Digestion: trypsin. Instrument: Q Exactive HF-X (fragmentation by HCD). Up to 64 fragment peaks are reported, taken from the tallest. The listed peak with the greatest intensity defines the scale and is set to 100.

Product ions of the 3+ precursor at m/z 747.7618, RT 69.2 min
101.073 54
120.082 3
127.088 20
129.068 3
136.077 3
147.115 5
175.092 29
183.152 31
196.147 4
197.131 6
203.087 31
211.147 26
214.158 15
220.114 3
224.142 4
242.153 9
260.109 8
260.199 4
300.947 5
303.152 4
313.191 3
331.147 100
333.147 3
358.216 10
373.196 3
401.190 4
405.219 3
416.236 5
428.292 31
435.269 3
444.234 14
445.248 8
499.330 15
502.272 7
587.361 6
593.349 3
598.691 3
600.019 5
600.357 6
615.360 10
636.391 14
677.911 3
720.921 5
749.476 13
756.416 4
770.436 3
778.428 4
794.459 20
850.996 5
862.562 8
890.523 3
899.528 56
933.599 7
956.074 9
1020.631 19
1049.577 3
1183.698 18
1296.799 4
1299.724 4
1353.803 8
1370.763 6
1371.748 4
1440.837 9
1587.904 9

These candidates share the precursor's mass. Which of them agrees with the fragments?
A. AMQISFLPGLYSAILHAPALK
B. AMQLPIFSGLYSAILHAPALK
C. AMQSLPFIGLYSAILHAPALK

The answer is B. Match counts for b and y ions: 16 for A, 21 for B and 14 for C.

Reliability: very strong, 99%
Peaks accounted for:
101.073 imm. Q
120.082 imm. F
136.077 imm. Y
147.115 y(1)
175.092 a(2)
183.152 internal-LP-CO
203.087 b(2)
211.147 internal-LP
214.158 internal-QL-CO
242.153 internal-QL
260.109 internal-MQ
260.199 y(2)
303.152 a(3)
331.147 b(3)
358.216 internal-PIF
373.196 internal-MQL
405.219 internal-IFSG
416.236 a(4)
428.292 y(4)
444.234 b(4)
445.248 internal-PIFS
499.330 y(5)
502.272 internal-PIFSG
615.360 internal-PIFSGL
636.391 y(6)
720.921 y(14)²⁺
749.476 y(7)
794.459 y(15)²⁺
850.996 y(16)²⁺
862.562 y(8)
890.523 y(17)-H2O²⁺
899.528 y(17)²⁺
933.599 y(9)
956.074 y(18)²⁺
1020.631 y(10)
1183.698 y(11)
1353.803 y(13)
1440.837 y(14)
1587.904 y(15)